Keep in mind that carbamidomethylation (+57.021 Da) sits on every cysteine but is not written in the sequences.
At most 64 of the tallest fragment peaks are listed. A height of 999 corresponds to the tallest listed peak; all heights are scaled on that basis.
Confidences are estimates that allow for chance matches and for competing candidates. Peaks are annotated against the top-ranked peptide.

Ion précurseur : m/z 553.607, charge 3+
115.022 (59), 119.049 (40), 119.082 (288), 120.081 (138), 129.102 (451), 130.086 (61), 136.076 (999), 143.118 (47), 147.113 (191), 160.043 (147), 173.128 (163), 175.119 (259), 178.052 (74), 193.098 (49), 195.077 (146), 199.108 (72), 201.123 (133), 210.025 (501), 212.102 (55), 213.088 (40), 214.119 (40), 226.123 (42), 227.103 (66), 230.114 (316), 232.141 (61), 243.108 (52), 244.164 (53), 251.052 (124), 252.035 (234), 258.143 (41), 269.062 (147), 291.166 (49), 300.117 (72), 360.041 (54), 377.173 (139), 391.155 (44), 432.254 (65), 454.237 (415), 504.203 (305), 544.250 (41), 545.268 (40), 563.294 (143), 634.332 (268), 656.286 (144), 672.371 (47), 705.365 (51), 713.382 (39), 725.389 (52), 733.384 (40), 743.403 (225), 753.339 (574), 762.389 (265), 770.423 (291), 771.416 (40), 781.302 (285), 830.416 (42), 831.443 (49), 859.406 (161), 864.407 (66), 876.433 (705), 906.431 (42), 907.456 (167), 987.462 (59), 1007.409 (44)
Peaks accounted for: 129.102 -> y1-H2O, 130.086 -> y1-NH3, 136.076 -> immonium Y, 147.113 -> y1, 291.166 -> y3, 300.117 -> int PSD, 377.173 -> y7^2, 656.286 -> y6, 725.389 -> b8-H2O, 743.403 -> b8, 753.339 -> y7
Putative peptide: KATATVNGYPSDYGSK
Assignment confidence: 90%
Next best: nothing close
Calculated mass: 1657.7948 Da
Intensity explained: 29%
Precursor neutral mass: 1657.799 Da
Residues whose order the peaks leave open: K1-G8, S11-Y13, G14-S15

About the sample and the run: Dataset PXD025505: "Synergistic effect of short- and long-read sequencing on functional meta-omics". Recorded for this sample: organism: human gut metagenome; material: feces; clinical group: healthy; extract: protein fraction from sequential DNA/RNA/protein extraction, in-gel tryptic digest. Protein cleavage by trypsin. Measured on Q Exactive HF.